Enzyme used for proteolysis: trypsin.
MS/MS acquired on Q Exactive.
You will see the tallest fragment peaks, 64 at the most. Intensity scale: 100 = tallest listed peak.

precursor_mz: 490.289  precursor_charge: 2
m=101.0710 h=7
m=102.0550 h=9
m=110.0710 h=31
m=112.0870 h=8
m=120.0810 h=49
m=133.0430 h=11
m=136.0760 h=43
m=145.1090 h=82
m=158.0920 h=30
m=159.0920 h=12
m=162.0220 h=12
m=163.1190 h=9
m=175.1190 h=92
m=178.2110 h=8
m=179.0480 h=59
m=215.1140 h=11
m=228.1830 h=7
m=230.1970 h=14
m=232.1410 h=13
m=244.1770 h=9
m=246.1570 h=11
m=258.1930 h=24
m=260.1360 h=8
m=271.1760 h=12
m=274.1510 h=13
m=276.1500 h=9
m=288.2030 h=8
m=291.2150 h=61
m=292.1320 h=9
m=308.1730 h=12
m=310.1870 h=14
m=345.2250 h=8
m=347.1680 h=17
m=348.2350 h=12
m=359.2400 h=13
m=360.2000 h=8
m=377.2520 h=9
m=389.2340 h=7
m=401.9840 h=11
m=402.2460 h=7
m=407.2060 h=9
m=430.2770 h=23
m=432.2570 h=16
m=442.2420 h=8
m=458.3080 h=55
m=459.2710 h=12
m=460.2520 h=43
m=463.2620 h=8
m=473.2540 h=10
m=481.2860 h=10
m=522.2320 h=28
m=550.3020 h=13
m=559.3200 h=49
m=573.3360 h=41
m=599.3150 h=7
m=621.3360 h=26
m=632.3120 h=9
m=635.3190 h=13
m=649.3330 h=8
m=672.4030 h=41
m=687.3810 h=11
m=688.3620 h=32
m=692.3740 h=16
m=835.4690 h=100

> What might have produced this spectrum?
[iTRAQ4plex]-YLEAAIR
Conf.: fairly high, 90%
Not ruled out: [iTRAQ4plex]-YLEAALR (very low, 5%)
The sequence fits with Ile and with Leu.

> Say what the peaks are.
y1 at 175.1190, y2 at 288.2030, y3 at 359.2400, y4 at 430.2770, y5 at 559.3200, y6 at 672.4030, b1 at 308.1730, b3 at 550.3020, b4 at 621.3360, b5 at 692.3740, y1-NH3 at 158.0920, y2-NH3 at 271.1760, precursor-H2O++ at 481.2860, immonium E at 102.0550, immonium R-NH3 at 112.0870, immonium Y at 136.0760, cleaved tag at 145.1090

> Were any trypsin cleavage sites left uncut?
Count: 0.

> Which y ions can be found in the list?
y1, y2, y3, y4, y5 and y6.